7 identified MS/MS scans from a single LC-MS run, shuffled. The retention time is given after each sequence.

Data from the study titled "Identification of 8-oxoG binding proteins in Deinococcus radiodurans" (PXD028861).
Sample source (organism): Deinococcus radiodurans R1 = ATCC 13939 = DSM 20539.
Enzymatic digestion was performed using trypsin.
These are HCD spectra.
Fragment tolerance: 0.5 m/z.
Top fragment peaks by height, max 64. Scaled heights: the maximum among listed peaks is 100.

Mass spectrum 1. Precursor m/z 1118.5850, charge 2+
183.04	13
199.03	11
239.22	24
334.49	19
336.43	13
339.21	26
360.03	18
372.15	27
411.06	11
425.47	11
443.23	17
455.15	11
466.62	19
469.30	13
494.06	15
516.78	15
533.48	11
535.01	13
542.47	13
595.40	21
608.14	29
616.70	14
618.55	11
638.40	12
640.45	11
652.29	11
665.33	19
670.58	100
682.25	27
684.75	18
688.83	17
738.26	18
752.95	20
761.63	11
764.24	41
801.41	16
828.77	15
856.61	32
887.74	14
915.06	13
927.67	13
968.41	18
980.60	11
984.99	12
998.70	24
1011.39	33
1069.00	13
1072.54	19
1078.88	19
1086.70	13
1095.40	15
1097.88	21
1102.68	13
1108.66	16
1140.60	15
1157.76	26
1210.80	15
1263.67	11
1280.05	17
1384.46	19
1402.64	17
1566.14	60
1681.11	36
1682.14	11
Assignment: SLGNAIDPEELVAAWPVDAIR
Conf.: near certain, 99%
Fragment assignments: {"372.15": "b4+", "425.47": "b5-H2O+", "443.23": "b5+", "670.58": "y6+", "856.61": "y7+", "927.67": "y8+", "980.60": "y9-H2O+", "998.70": "y9+", "1097.88": "y10+", "1210.80": "y11+", "1566.14": "y14+", "1681.11": "y15+", "1682.14": "y15+ 13C"}
tR = 118.5 min

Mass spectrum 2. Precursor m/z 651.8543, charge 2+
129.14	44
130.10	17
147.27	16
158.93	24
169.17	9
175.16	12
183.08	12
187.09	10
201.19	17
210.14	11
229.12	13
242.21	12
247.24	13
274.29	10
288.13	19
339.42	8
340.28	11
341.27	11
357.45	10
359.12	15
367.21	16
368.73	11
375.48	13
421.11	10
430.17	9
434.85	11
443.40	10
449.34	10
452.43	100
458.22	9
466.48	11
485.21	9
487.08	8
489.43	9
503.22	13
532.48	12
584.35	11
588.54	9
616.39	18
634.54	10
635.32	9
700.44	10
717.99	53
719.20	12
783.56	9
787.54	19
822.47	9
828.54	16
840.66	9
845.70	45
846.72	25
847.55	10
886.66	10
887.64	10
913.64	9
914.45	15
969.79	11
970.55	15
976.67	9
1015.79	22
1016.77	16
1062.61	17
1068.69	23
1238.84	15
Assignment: TGEAVQTLQTVR
Conf.: near certain, 99%
Fragment assignments: {"158.93": "b2+", "175.16": "y1+", "274.29": "y2+", "288.13": "b3+", "359.12": "b4+", "375.48": "y3+", "430.17": "a5+", "458.22": "b5+", "485.21": "y4-H2O+", "503.22": "y4+", "616.39": "y5+", "700.44": "y6-NH3+", "845.70": "y7+", "846.72": "y7+ 13C", "1015.79": "y9+", "1016.77": "y9+ 13C"}
tR = 45.3 min

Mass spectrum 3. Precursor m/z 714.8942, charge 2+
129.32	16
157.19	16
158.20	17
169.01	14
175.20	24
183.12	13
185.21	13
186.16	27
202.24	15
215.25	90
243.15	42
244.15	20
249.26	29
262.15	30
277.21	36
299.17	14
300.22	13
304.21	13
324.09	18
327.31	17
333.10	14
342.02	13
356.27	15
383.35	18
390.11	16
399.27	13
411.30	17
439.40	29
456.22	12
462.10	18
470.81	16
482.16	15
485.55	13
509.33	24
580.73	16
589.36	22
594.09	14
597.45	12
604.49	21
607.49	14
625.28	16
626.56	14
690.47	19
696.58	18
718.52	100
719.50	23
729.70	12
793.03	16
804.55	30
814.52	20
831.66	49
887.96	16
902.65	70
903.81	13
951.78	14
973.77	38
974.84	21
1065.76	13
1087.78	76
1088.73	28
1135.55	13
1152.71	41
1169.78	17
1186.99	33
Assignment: EIVNAAINQTLSR
Conf.: near certain, 99%
Fragment assignments: {"157.19": "y1-H2O+", "158.20": "y1-NH3+", "175.20": "y1+", "215.25": "a2+", "243.15": "b2+", "262.15": "y2+", "439.40": "b4-NH3+", "456.22": "b4+", "509.33": "b5-H2O+", "594.09": "y11++", "604.49": "y5+", "718.52": "y6+", "719.50": "y6+ 13C", "831.66": "y7+", "902.65": "y8+", "903.81": "y8+ 13C", "973.77": "y9+", "974.84": "y9+ 13C", "1087.78": "y10+", "1088.73": "y10+ 13C", "1169.78": "y11-NH3+", "1186.99": "y11+"}
tR = 65.8 min

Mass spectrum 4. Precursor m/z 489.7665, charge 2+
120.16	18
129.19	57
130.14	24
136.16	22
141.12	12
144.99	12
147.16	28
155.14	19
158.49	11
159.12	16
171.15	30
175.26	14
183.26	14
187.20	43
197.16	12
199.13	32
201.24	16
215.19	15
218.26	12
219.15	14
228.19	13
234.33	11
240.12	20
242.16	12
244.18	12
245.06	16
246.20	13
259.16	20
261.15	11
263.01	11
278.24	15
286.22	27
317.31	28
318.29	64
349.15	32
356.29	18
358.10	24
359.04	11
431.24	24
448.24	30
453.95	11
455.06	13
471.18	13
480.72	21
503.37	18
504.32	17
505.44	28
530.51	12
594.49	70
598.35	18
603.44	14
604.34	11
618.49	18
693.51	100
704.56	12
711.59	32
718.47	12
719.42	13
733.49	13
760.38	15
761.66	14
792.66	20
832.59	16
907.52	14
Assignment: ADVVYNAVK
Conf.: near certain, 99%
Fragment assignments: {"129.19": "y1-H2O+", "136.16": "immonium Y", "147.16": "y1+", "159.12": "a2+", "187.20": "b2+", "286.22": "b3+", "317.31": "y3+", "431.24": "y4+", "594.49": "y5+", "693.51": "y6+", "733.49": "b7+", "792.66": "y7+", "832.59": "b8+", "907.52": "y8+"}
tR = 36.8 min

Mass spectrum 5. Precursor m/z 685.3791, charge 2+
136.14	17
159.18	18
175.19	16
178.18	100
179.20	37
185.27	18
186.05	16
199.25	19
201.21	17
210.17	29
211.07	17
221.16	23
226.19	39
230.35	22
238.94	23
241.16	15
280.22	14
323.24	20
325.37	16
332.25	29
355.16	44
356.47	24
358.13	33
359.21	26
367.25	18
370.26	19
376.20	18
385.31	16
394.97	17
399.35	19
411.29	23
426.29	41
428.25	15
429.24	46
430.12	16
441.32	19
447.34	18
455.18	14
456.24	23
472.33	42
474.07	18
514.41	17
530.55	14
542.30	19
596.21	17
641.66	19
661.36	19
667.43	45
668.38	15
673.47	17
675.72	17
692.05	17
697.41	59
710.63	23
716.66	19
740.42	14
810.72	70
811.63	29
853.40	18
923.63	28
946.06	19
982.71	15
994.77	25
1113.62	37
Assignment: EVM(ox)ALLGLTPGPR
Conf.: near certain, 99%
Fragment assignments: {"175.19": "y1+", "201.21": "a2+", "358.13": "b3-H2O+", "376.20": "b3+", "426.29": "y4+", "429.24": "b4-H2O+", "430.12": "b4-H2O+ 13C", "447.34": "b4+", "542.30": "b5-H2O+", "673.47": "b6+", "697.41": "y7+", "810.72": "y8+", "811.63": "y8+ 13C", "923.63": "y9+", "994.77": "y10+"}
tR = 75.9 min

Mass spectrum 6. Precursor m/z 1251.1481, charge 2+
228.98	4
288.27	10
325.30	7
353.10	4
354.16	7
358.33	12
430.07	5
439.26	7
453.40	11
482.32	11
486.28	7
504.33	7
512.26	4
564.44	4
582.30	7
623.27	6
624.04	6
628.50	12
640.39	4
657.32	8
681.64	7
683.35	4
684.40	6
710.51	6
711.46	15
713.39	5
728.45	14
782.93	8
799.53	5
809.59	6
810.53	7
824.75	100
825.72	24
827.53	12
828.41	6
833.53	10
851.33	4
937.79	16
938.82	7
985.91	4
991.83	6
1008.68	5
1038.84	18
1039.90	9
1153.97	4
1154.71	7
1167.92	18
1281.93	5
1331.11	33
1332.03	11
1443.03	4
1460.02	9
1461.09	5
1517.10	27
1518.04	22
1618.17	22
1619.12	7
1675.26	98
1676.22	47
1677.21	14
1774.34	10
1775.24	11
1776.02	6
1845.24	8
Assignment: LDEQGNAVGTGEYETLPVQLVLR
Conf.: near certain, 99%
Fragment assignments: {"288.27": "y2+", "358.33": "b3+", "486.28": "b4+", "628.50": "y5+", "640.39": "b6-NH3+", "657.32": "b6+ or y11-H2O++", "710.51": "b7-H2O+", "711.46": "b7-NH3+", "728.45": "b7+", "799.53": "a8+", "810.53": "b8-NH3+", "824.75": "y7+", "825.72": "y7+ 13C", "827.53": "b8+", "828.41": "b8+ 13C", "937.79": "y8+", "938.82": "y8+ 13C", "1008.68": "y19++", "1038.84": "y9+", "1039.90": "y9+ 13C", "1154.71": "b12-NH3+", "1167.92": "y10+", "1331.11": "y11+", "1332.03": "y11+ 13C", "1443.03": "y12-NH3+", "1460.02": "y12+", "1461.09": "y12+ 13C", "1517.10": "y13+", "1518.04": "y13+ 13C", "1618.17": "y14+", "1619.12": "y14+ 13C", "1675.26": "y15+", "1676.22": "y15+ 13C", "1774.34": "y16+", "1775.24": "y16+ 13C", "1845.24": "y17+"}
tR = 104.7 min

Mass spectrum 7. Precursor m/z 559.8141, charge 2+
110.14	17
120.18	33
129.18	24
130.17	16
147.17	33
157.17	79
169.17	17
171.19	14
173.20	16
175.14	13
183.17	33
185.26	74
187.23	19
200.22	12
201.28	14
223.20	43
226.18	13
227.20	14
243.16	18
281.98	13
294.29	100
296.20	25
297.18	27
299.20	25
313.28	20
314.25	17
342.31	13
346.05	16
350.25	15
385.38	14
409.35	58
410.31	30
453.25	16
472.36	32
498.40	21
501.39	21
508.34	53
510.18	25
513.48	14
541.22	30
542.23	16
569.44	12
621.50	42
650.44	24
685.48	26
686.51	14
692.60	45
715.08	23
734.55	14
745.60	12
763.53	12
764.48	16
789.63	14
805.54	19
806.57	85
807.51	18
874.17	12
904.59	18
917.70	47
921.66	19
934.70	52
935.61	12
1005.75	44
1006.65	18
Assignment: LAQNALVDFK
Conf.: near certain, 99%
Fragment assignments: {"120.18": "immonium F", "129.18": "y1-H2O+", "147.17": "y1+", "157.17": "a2+", "185.26": "b2+", "294.29": "y2+", "296.20": "b3-NH3+", "313.28": "b3+", "409.35": "y3+", "498.40": "b5+", "508.34": "y4+", "621.50": "y5+", "692.60": "y6+", "806.57": "y7+", "807.51": "y7+ 13C", "934.70": "y8+", "935.61": "y8+ 13C", "1005.75": "y9+", "1006.65": "y9+ 13C"}
tR = 62.4 min